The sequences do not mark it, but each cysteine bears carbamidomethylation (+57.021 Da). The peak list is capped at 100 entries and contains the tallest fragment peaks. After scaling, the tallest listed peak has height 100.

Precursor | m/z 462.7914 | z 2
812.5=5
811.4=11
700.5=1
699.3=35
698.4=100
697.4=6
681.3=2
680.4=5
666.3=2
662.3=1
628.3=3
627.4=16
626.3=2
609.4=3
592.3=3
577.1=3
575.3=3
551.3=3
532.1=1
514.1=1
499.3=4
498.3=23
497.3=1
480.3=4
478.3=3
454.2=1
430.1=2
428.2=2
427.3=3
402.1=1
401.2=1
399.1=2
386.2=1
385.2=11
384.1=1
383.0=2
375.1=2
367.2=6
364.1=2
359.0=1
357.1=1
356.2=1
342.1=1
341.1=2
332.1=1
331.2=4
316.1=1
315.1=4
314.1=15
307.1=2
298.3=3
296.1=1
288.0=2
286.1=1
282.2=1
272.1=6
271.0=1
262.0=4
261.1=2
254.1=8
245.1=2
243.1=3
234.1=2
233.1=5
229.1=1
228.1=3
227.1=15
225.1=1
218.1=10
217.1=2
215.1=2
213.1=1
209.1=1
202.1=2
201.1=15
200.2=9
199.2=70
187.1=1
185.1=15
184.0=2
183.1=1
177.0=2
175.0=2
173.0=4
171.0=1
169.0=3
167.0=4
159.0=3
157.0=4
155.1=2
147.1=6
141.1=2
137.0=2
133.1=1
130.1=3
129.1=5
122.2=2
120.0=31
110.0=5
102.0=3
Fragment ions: y_1-H2O (167.0) | y_1 (185.1) | a_2 (199.2) | b_2 (227.1) | y_2-H2O (254.1) | y_2 (272.1) | b_3 (298.3) | y_5++ (314.1) | y_3-H2O (367.2) | y_3 (385.2) | y_3 isotope (386.2) | b_4 (427.3) | y_4-H2O (480.3) | y_4 (498.3) | y_4 isotope (499.3) | y_5-H2O (609.4) | y_5 (627.4) | y_5 isotope (628.3) | y_6-H2O (680.4) | y_6 (698.4) | y_6 isotope (699.3) | y_7 (811.4) | y_7 isotope (812.5)
Assignment: LIAELLSR(+10.01), probability 98%
PTMs: a heavy SILAC label on R8
Error: +0.3 ppm
Cleavages seen: 7 of 7

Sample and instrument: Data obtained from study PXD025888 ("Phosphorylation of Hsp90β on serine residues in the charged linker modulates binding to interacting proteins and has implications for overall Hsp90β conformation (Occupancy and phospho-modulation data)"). Taxon: Homo sapiens. The measurements were made on Orbitrap Fusion. Fragments were measured at unit resolution, so match them within 0.5 m/z.